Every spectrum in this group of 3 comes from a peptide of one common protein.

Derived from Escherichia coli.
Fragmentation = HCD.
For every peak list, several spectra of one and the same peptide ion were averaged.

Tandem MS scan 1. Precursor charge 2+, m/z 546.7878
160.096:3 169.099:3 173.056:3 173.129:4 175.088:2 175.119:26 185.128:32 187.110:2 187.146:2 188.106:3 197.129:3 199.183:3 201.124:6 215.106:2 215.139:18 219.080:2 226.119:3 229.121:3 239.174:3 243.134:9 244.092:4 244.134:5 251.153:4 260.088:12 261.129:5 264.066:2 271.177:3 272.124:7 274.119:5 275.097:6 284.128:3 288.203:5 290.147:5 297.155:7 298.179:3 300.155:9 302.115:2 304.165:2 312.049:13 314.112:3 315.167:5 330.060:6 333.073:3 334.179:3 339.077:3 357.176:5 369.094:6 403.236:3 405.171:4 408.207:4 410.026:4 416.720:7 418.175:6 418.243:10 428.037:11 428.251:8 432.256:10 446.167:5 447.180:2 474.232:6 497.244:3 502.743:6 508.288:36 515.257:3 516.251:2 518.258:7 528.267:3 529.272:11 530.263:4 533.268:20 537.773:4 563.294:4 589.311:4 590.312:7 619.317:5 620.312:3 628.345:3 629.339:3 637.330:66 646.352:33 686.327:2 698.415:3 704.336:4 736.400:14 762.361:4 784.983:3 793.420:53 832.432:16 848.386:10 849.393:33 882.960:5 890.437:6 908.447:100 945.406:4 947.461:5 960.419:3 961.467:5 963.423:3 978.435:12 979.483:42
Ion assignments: 173.06 int DG | 175.12 y(1) | 185.13 b(2) | 201.12 int VE-CO | 229.12 int VE | 244.09 int ADG | 271.18 y(2)-NH3 | 272.12 int DGV | 288.20 y(2) | 300.16 b(3) | 334.18 int GYL | 357.18 b(4) | 508.29 y(4) | 619.32 y(5)-H2O | 620.31 y(5)-H2O isotope | 637.33 y(5) | 736.40 y(6) | 793.42 y(7) | 890.44 y(8)-H2O | 908.45 y(8) | 961.47 y(9)-H2O | 979.48 y(9)
Proposed peptide: LADGVEGYLR
P(correct): 99%

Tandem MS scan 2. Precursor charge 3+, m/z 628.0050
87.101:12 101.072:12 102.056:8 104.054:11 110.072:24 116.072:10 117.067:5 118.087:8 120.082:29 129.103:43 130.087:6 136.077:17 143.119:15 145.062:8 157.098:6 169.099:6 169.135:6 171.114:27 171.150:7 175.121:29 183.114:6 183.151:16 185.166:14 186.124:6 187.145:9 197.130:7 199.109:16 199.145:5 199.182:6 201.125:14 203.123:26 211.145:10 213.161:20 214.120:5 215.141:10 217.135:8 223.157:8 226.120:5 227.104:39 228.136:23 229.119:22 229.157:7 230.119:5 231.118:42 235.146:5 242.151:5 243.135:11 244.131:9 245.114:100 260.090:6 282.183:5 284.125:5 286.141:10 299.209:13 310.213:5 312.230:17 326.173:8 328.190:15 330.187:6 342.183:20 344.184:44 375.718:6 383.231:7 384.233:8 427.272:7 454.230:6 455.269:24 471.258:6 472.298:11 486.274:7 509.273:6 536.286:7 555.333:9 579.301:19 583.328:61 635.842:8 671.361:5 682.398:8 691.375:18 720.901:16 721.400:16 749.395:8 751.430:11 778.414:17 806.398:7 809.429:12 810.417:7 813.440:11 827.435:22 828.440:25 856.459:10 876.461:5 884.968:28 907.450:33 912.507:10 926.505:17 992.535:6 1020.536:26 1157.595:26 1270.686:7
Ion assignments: 104.05 imm(M) | 110.07 imm(H) | 143.12 a(2) | 171.11 b(2) | 175.12 y(1) | 214.12 int GGV | 228.14 b(3) | 286.14 int DGL | 454.23 y(7) 2+ | 579.30 y(9) 2+ | 635.84 y(10) 2+ | 691.38 y(5) | 720.90 y(12) 2+ | 721.40 y(12) 2+ isotope | 778.41 y(13) 2+ | 806.40 y(6) | 856.46 y(15) 2+ | 876.46 y(16)-NH3 2+ | 884.97 y(16) 2+ | 907.45 y(7) | 1020.54 y(8) | 1157.60 y(9) | 1270.69 y(10)
Proposed peptide: LGGVDGLLHITDMAWKR
P(correct): 99%

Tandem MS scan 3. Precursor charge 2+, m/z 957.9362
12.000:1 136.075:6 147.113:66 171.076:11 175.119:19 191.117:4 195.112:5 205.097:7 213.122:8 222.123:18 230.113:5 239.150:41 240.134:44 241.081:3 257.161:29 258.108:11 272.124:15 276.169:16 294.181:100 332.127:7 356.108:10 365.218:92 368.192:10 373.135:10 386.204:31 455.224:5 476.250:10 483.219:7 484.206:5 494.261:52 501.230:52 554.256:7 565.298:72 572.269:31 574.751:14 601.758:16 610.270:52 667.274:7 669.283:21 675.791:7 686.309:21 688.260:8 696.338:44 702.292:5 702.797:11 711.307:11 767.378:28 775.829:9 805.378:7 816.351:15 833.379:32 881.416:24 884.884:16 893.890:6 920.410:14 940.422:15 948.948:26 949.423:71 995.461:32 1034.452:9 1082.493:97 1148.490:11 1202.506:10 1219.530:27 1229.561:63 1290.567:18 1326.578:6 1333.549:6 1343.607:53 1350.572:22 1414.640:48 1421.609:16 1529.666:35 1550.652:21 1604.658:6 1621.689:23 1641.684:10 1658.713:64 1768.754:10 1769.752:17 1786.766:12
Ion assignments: 147.11 y(1) | 230.11 int QE-CO | 239.15 b(2)-H2O | 240.13 b(2)-NH3 | 257.16 b(2) | 258.11 int QE | 272.12 int AEA | 276.17 y(2)-H2O | 294.18 y(2) | 332.13 int MAE | 365.22 y(3) | 368.19 b(3)-H2O | 373.14 int QED | 386.20 b(3) | 476.25 y(4)-H2O | 483.22 b(4)-H2O | 484.21 b(4)-NH3 | 494.26 y(4) | 501.23 b(4) | 554.26 b(5)-H2O | 565.30 y(5) | 572.27 b(5) | 574.75 b(10) 2+ | 601.76 b(11)-NH3 2+ | 610.27 b(11) 2+ | 667.27 b(12)-NH3 2+ | 669.28 b(6)-NH3 | 675.79 b(12) 2+ | 686.31 b(6) | 696.34 y(6) | 702.80 b(13)-NH3 2+ | 711.31 b(13) 2+ | 767.38 y(7) | 775.83 b(14) 2+ | 805.38 a(7) | 816.35 b(7)-NH3 | 833.38 b(7) | 881.42 y(8) | 884.88 b(16) 2+ | 893.89 y(16) 2+ | 920.41 b(8) | 949.42 precursor-NH3 2+ | 995.46 y(9) | 1034.45 b(9) | 1082.49 y(10) | 1148.49 b(10) | 1202.51 b(11)-NH3 | 1219.53 b(11) | 1229.56 y(11) | 1326.58 y(12)-NH3 | 1333.55 b(12)-NH3 | 1343.61 y(12) | 1350.57 b(12) | 1414.64 y(13) | 1421.61 b(13) | 1529.67 y(14) | 1550.65 b(14) | 1604.66 b(15)-NH3 | 1621.69 b(15) | 1641.68 y(15)-NH3 | 1658.71 y(15) | 1768.75 b(16) | 1769.75 y(16)-NH3 | 1786.77 y(16)
Proposed peptide: KQEDANFSNNAMAEAFK
P(correct): 99%

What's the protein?
Small ribosomal subunit protein bS1 (rpsA, P0AG67).

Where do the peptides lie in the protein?
LGGVDGLLHITDMAWKR (211-227), LADGVEGYLR (470-479), KQEDANFSNNAMAEAFK (536-552).

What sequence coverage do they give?
44 of 557 residues covered (8%).